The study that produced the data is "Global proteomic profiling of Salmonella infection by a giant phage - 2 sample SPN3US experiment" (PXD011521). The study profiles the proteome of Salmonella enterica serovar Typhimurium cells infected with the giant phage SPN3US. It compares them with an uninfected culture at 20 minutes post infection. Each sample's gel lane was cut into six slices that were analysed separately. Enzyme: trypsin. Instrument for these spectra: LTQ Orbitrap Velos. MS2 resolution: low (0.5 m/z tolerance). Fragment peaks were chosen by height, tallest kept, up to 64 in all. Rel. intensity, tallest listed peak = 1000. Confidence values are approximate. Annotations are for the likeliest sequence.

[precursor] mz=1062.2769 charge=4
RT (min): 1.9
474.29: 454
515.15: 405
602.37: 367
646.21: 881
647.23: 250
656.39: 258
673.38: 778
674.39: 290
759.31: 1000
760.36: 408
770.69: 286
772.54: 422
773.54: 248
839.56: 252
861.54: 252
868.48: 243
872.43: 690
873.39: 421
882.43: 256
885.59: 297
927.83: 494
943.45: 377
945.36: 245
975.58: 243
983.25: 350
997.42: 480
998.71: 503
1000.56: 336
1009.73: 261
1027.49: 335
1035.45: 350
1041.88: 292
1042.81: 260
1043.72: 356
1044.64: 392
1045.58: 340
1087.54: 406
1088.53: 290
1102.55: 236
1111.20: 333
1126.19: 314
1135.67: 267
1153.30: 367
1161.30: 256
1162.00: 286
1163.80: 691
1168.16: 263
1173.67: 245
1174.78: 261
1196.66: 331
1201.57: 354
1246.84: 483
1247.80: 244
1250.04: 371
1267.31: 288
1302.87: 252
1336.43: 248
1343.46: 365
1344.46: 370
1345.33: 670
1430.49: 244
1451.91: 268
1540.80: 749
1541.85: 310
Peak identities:
  474.29 y(4)
  602.37 y(5)
  673.38 y(6)
  772.54 y(7)
  885.59 y(8)
  1000.56 y(9)
  1087.54 y(10)
  1540.80 y(15)
  515.15 b(5)
  646.21 b(6)
  759.31 b(7)
  872.43 b(8)
  943.45 b(9)
  1201.57 b(11)
  1430.49 b(13)
  1111.20 b(20)^2
  1162.00 b(21)^2
  1246.84 b(23)^2
  656.39 y(6)-17
  868.48 y(8)-17
  647.23 b(6) iso1
  674.39 y(6) iso1
  760.36 b(7) iso1
  773.54 y(7) iso1
  873.39 b(8) iso1
  1088.53 y(10) iso1
  1541.85 y(15) iso1
Putative peptide: C[Pyro-carbamidomethyl]GDAQMLLAEEQTQLAHLNNTAVTIPAATLSDLVAQQAQK
How sure: 0.70
Competing matches: none
Neutral mass: 4245.078 Da